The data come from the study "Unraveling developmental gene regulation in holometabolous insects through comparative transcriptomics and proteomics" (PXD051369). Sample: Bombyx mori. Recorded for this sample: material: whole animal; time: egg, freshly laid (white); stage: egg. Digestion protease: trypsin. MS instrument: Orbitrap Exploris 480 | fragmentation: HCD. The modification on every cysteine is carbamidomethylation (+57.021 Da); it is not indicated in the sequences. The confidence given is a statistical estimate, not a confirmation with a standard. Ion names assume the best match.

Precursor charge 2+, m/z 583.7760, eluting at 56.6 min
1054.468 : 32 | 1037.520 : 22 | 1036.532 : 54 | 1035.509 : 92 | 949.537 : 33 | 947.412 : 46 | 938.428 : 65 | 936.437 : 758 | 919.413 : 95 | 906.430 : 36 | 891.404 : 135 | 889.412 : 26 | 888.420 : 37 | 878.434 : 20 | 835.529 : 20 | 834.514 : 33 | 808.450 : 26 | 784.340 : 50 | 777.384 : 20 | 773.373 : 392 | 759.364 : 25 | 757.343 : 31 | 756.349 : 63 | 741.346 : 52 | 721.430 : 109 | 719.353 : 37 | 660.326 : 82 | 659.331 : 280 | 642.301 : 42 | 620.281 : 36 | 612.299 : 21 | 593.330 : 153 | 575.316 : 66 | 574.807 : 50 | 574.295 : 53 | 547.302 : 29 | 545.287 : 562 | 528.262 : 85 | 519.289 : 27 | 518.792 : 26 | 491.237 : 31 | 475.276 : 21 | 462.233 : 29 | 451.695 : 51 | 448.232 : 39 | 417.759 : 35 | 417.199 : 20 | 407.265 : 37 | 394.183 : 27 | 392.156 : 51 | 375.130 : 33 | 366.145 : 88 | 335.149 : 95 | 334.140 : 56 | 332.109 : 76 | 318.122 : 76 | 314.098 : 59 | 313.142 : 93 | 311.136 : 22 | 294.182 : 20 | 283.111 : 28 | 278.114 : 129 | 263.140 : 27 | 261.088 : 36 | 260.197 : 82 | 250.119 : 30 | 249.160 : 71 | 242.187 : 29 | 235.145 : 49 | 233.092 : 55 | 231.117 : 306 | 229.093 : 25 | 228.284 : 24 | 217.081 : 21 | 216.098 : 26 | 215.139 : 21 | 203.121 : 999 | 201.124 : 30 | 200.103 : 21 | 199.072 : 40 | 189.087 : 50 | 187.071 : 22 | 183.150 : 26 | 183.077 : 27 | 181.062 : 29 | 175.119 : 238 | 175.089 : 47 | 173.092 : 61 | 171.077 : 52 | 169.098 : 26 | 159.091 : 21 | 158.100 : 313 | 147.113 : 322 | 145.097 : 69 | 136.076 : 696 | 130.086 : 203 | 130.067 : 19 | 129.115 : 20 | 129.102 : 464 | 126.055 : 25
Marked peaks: 175.119 y1; 335.149 y2; 448.232 y3; 545.287 y4; 659.331 y5; 773.373 y6; 936.437 y7; 1035.509 y8; 231.117 b2; 394.183 b3; 318.122 y2-NH3; 528.262 y4-NH3; 642.301 y5-NH3; 756.349 y6-NH3; 919.413 y7-NH3; 203.121 a2; 229.093 int. NN; 235.145 int. VY-CO; 250.119 int. YN-CO; 263.140 int. VY; 278.114 int. YN; 392.156 int. YNN; 129.115 imm R; 136.076 imm Y
Assignment: MVYNNPICR
Assignment confidence: 99%
Modified residues: only the fixed ones
Molecular formula: C49H79N15O14S2
Explained intensity: 54%
Bond coverage: 8 of 8
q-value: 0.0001
Protein: phenylalanine--tRNA ligase (FRSA, E0D4V6)
Organism: Bombyx mori
Likely interfering peptide: ESDLKGEFLK, 2+, precursor 583.31. Ions: 147.113 y1; 217.081 b2; 260.197 y2; 332.109 b3; 407.265 y3; 593.330 y5; 721.430 y6; 834.514 y7; 949.537 y8